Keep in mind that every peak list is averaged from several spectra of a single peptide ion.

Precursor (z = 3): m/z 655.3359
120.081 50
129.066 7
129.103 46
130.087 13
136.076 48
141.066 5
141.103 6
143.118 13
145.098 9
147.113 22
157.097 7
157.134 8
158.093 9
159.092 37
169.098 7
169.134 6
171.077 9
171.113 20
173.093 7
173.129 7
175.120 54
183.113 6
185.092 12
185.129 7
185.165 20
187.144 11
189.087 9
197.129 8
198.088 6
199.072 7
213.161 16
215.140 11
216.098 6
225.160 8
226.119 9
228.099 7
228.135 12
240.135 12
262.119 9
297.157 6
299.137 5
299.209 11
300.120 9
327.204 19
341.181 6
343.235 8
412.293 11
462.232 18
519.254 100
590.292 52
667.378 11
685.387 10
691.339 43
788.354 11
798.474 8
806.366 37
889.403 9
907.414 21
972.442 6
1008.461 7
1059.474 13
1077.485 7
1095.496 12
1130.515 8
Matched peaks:
175.120 y1 +R
462.232 y4 +GTE
519.254 y5 +G
590.292 y6 +A
691.339 y7 +T
806.366 y8 +D
907.414 y9 +T
1008.461 y10 +T
1095.496 y11 +S
171.113 b2 +IG
685.387 b8
798.474 b9 +I
158.093 y1-NH3
788.354 y8-H2O
889.403 y9-H2O
1077.485 y11-H2O
667.378 b8-H2O
143.118 a2
129.066 internal AG
129.103 internal GV-CO
145.098 internal TA-CO
157.097 internal GV
157.134 internal IA-CO
171.077 internal ST-H2O
173.093 internal TA
185.129 internal IA
189.087 internal ST
198.088 internal GGT-H2O
216.098 internal GGT
228.135 internal GIG
327.204 internal GIGV
First choice: IGIGVTGSIASTTDTAGGTER
Estimated probability: 99%
Modifications: none
Matched intensity: 59%
Stretches of unproven order: I1-G2, I3-S8, G18-E20

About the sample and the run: The sample originates from Escherichia coli. Ion dissociation was performed by HCD.